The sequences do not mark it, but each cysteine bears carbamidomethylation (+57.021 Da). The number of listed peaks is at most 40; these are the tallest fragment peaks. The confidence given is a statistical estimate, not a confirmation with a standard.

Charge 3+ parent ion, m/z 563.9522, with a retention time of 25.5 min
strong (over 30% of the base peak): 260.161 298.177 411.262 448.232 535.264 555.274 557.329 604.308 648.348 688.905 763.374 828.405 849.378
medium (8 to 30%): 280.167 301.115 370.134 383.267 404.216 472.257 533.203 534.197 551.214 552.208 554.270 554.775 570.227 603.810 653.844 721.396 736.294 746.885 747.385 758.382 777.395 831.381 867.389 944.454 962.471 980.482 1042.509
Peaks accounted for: 448.232 (y3); 535.264 (y4); 648.348 (y5); 763.374 (y6); 828.405 (b8); 1042.509 (b10)
Putative peptide: VKDAELDGVDLSSWR
Confidence: 90%
PTMs: none; Molecular formula: C73H116N20O26; Theoretical neutral mass: 1688.8370 Da; Mass error: -1.3 ppm; Intensity explained: 27%; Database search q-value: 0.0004; Protein: AMP-binding protein (MXAN_6636, Q1CXX0); Protein positions: 286-300; Order taken from the database: V1-G8, S13-R15

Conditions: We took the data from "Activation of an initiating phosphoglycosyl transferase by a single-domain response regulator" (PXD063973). The biological source of the sample is Myxococcus xanthus DK 1622. Proteins were proteolysed with trypsin. Note that the data were acquired on Orbitrap Exploris 480 with HCD fragmentation.